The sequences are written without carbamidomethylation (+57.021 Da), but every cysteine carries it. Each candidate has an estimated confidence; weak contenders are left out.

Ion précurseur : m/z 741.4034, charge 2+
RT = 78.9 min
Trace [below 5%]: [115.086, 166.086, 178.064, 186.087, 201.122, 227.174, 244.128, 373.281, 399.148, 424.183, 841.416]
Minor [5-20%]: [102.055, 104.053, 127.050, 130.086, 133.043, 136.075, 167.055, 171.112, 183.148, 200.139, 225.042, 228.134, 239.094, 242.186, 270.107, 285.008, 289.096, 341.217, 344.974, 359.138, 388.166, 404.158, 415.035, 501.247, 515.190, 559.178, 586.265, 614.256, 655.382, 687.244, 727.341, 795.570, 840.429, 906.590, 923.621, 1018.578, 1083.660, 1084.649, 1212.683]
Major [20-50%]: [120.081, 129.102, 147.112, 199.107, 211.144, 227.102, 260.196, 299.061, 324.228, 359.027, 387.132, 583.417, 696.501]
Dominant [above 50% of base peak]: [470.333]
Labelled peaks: 147.11 [y1 +K], 260.20 [y2 +L], 373.28 [y3 +L], 470.33 [y4 +P], 583.42 [y5 +L], 696.50 [y6 +I], 795.57 [y7 +V], 923.62 [y8 +Q], 1083.66 [y9 +C], 1212.68 [y10 +E], 655.38 [y11 2+ +P], 270.11 [b3 +GDP], 399.15 [b4 +E], 559.18 [b5 +C], 687.24 [b6 +Q], 129.10 [y1-H2O], 130.09 [y1-NH3], 242.19 [y2-H2O], 906.59 [y8-NH3], 324.23 [internal ILP], 341.22 [internal QVI], 387.13 [internal PEC], 388.17 [internal CQV], 501.25 [internal CQVI], 515.19 [internal PECQ], 614.26 [internal PECQV], 727.34 [internal PECQVI], 102.06 [Imm-E], 133.04 [Imm-C(cam)]
Plausible peptides: {"GDPECQVILPLLK": "secure, 99%"}
Modifications: only the fixed ones
Calculated mass: 1480.7960 Da
Error: -2.5 ppm
From protein: Trifunctional purine biosynthetic protein adenosine-3 (GART, P22102)
Protein positions: 294-306
Species: Homo sapiens
Precursor neutral mass: 1480.792 Da
Residues whose order the peaks leave open: G1-D2

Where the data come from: organism=Homo sapiens. Experimental condition: clinical group: rheumatoid arthritis; material: CD14+ monocytes; treatment: tocilizumab; time: 4 months; method: LC-MS/MS Q Exactive. The data were collected using HCD fragmentation.